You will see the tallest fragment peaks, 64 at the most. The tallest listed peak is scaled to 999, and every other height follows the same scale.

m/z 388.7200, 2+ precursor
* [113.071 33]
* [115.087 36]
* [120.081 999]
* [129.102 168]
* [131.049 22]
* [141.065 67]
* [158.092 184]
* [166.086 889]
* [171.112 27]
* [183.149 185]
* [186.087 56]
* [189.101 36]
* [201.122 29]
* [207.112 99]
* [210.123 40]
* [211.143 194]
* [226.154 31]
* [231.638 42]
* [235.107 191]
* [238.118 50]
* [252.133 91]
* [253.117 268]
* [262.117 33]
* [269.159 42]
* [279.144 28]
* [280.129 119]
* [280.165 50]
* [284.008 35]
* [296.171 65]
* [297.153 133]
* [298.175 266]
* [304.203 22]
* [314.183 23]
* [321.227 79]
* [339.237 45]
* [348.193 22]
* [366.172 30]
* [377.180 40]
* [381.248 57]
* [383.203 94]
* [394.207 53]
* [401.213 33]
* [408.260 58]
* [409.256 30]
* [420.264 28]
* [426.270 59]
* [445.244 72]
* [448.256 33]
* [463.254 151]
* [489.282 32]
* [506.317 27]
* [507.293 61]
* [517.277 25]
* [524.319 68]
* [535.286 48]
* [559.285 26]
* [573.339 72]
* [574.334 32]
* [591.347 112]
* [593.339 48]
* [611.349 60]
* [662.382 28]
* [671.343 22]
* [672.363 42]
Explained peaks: imm. F 120.081 | y1 166.086 | y2 253.117 | internal-PLS 298.175 | internal-PL 211.143 | y2-H2O 235.107 | internal-PL-CO 183.149 | a2 158.092 | y4 463.254 | b3-NH3 297.153 | y5 591.347 | y4-H2O 445.244 | y5-H2O 573.339 | b5 524.319 | b3-H2O 296.171 | b5-NH3 507.293 | b6 611.349 | internal-KPLS 426.270 | b2 186.087 | b4-NH3 394.207 | internal-PLS-H2O 280.165 | b6-H2O 593.339 | internal-KPL 339.237 | internal-KP 226.154 | internal-LS 201.122 | y6 662.382 | b3 314.183 | y3-H2O 348.193
Candidates:
  NAKPLSF - highly likely, 90%
Chemical formula: C36H57N9O10
Precursor mass error: +3.4 ppm
From protein: Peptidyl-prolyl cis-trans isomerase FKBP3 (FKBP3, Q00688)
Species: Homo sapiens
Observed mass: 775.425 Da
Order not shown by the fragments: P4-L5

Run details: The sample was taken from Homo sapiens. The peptide ions were fragmented by HCD.